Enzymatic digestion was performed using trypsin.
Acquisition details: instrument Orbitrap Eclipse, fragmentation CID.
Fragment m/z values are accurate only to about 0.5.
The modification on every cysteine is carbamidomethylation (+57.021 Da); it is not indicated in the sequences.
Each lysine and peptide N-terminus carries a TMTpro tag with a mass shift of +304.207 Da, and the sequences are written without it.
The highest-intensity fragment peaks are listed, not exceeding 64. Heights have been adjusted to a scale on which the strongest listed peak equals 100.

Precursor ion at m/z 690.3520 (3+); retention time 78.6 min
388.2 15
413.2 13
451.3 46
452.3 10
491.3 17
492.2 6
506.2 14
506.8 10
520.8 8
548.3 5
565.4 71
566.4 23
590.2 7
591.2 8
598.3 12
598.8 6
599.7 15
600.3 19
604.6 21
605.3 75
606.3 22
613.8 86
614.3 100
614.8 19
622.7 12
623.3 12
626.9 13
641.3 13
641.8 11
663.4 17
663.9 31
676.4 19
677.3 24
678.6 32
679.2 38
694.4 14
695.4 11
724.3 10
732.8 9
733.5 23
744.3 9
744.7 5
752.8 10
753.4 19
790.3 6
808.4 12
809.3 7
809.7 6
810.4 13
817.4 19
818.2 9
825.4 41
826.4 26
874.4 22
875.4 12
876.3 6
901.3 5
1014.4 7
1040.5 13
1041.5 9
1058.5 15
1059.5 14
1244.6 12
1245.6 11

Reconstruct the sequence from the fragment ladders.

Charge 3+ and m/z 690.3520 put the neutral mass of the precursor at 2068.034 Da.

In the y series, reading runs from the C-terminus and begins at water plus a proton (19.018):
y1 451.3: +432.3 = K(+304.21)
y2 565.4: +114.1 = N
y3 694.4: +129.0 = E
y4 825.4: +131.0 = M
Intact peptide (MH+) less the final y ion: 1243.6 = a gap, left open

b series read N-terminus first; origin at a proton (1.007):
b1 491.3: +490.3 = W with the terminal +304.21
b2 605.3: +114.0 = N
b4 817.4: +212.1 = a gap that may be D + P, or L/I + V (this step gives no order)
b5 874.4: +57.0 = G
b7 1058.5: +184.1 = a gap that may be A + L/I, or P + S (this step gives no order)
b8 1244.6: +186.1 = W

Sequence with mass gaps: WN[gap 212.1]G[gap 184.1]WMENK.

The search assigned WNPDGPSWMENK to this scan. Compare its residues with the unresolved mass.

212.1 = PD (calculated 212.080)
184.1 = PS (calculated 184.085)
Whole peptide: calculated 2068.033 Da, measured 2068.034.

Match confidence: firm, 99%
Peak assignments: [(413.2, "y4 2+"), (451.3, "y1"), (452.3, "y1 M+1"), (491.3, "b1"), (492.2, "b1 M+1"), (520.8, "b7-H2O 2+"), (548.3, "y2-NH3"), (565.4, "y2"), (566.4, "y2 M+1"), (598.3, "y7 2+"), (605.3, "b2"), (606.3, "b2 M+1"), (613.8, "b8-H2O 2+"), (623.3, "b8 2+"), (626.9, "y8 2+"), (676.4, "y3-H2O"), (677.3, "y3-NH3"), (694.4, "y3"), (732.8, "y10 2+"), (752.8, "b10 2+"), (790.3, "y11 2+"), (808.4, "y4-NH3"), (809.3, "y4-NH3 M+1"), (810.4, "b11 2+"), (817.4, "b4"), (818.2, "b4 M+1"), (825.4, "y4"), (826.4, "y4 M+1"), (874.4, "b5"), (875.4, "b5 M+1"), (1040.5, "b7-H2O"), (1041.5, "b7-H2O M+1"), (1058.5, "b7"), (1244.6, "b8"), (1245.6, "b8 M+1")]